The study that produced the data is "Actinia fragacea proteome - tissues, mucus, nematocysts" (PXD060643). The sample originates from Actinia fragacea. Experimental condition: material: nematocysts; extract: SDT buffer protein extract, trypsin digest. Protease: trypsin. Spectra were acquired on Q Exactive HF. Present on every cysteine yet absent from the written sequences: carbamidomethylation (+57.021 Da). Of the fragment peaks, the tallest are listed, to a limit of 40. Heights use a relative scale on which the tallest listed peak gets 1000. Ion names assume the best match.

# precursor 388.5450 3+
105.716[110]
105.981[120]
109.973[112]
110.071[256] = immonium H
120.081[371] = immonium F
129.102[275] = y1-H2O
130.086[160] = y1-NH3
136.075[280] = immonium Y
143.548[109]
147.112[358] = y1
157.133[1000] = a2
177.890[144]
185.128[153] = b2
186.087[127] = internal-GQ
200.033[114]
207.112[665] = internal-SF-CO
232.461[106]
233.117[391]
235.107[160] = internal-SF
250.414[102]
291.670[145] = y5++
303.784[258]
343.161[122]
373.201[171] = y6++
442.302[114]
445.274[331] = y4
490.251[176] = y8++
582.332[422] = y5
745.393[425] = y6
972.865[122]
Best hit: ALSFYHGQIK, 99%
PTMs: none; Theoretical neutral mass: 1162.6135 Da; Precursor error: -0.3 ppm; Intensity explained: 74%; Bonds covered: 5 of 9